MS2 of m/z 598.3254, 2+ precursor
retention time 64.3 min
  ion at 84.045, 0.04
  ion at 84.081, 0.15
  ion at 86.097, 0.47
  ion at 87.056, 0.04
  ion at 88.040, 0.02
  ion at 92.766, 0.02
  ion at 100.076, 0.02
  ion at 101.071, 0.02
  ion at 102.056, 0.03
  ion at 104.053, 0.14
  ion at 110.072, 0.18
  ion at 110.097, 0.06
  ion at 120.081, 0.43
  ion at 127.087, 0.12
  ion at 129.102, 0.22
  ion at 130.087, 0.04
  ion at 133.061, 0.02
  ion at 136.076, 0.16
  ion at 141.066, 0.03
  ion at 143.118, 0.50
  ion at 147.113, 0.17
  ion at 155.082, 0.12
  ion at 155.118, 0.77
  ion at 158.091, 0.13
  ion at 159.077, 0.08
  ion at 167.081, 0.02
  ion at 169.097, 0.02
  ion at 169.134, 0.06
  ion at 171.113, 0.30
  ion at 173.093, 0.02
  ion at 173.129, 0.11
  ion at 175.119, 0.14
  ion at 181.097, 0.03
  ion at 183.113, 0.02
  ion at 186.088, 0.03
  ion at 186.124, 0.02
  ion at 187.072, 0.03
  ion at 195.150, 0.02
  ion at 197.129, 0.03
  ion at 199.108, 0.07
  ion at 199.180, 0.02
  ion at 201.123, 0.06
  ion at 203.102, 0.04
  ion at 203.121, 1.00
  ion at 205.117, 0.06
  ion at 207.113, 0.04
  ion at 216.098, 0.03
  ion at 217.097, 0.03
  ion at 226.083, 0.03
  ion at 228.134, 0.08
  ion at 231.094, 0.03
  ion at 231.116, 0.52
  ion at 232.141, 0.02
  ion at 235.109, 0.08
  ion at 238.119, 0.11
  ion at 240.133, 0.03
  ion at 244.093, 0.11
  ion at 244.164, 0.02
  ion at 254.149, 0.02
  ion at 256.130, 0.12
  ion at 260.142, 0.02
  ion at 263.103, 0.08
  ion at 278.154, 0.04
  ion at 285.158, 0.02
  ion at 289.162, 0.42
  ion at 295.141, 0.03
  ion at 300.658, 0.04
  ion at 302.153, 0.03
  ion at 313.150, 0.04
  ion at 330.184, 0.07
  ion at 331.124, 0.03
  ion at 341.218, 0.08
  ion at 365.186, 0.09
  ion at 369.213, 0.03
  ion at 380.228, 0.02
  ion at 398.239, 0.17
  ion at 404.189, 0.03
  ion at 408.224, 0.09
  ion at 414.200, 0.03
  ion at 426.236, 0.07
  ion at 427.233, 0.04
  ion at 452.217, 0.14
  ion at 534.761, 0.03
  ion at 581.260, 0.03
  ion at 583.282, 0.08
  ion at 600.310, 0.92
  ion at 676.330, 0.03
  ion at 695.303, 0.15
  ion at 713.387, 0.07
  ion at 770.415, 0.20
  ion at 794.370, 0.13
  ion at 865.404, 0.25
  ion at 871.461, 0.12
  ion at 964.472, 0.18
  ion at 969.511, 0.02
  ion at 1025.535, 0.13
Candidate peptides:
  AVGPTGLPVDNR, probability 0.99
Mods: none
Chemical formula: C51H86N16O17
Calculated mass: 1194.6357 Da
Precursor error: +0.5 ppm
Matched intensity: 38%
Bond coverage: 9 of 11
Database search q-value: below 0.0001
Observed mass: 1194.636 Da
Ions assigned: {"86.097": "imm L/I", "87.056": "imm N", "88.040": "imm D", "143.118": "a2+", "158.091": "y1-NH3+", "171.113": "b2+", "175.119": "y1+", "228.134": "b3+", "238.119": "internal GPT-H2O", "254.149": "internal VGP", "256.130": "internal GPT", "289.162": "y2+", "313.150": "internal GPTG", "369.213": "internal PTGL", "398.239": "a5+", "404.189": "y3+", "408.224": "b5-H2O+", "426.236": "b5+", "427.233": "y8-H2O++", "583.282": "y5-NH3+", "600.310": "y5+", "713.387": "y6+", "770.415": "y7+", "871.461": "y8+", "1025.535": "y10+"}
Probably mixed in: VMVAVNESSMK/2 at m/z 597.80, with y1+ 147.113, b2+ 231.116, y2+ 278.154, b3+ 330.184, y3+ 365.186, y4+ 452.217, y5+ 581.260, y6+ 695.303, y7+ 794.370, y8+ 865.404, y9+ 964.472

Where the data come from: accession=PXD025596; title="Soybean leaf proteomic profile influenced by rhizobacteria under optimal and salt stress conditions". The sample was sourced from Glycine max. Sample conditions: material: leaf; setting: growth chamber, vermiculite; time: 28 days after planting. Protease: trypsin. The mass spectrometer used for acquisition was Q Exactive HF.